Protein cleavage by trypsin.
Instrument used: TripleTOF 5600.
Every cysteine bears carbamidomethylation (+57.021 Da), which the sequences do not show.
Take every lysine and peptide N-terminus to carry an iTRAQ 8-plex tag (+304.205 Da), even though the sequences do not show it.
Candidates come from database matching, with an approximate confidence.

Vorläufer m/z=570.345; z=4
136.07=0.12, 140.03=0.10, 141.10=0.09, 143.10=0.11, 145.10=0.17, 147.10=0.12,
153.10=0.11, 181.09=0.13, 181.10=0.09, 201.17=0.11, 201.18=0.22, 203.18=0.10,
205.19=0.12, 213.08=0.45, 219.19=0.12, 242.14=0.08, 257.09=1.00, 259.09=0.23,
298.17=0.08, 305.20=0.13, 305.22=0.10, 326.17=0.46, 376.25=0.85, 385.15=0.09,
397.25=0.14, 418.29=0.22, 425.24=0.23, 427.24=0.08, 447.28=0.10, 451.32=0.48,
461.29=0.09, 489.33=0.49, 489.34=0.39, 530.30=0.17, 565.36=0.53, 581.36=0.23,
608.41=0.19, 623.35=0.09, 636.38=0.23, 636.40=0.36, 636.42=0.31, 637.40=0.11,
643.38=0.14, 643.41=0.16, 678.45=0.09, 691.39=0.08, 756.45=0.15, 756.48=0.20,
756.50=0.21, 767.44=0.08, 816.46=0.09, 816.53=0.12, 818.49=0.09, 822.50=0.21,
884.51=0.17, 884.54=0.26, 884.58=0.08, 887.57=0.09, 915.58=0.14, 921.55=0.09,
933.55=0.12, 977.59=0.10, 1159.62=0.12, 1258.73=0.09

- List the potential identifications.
  ALFPTVPDLVVSGINK, confident

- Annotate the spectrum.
  451.32 y1, 565.36 y2, 678.45 y3, 822.50 y5, 461.29 y6(2+), 376.25 b1, 489.33 b2, 636.40 b3, 1258.73 b9, 915.58 b6-H2O, 608.41 a3, 326.17 internal PDL, 425.24 internal VPDL

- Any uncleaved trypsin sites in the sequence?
  No, none.

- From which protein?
  Survival protein SurE-like phosphatase/nucleotidase domain-containing protein (Ahy_A05g024975, A0A445D7M5), residues 139 to 154 (not unique: other genes encoding it, 1).

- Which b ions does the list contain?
  b1, b2, b3 and b9.

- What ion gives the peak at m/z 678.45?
  Ion: y3. m/z: 678.45. Corresponds to the last 3 residues (INK), charge 1+.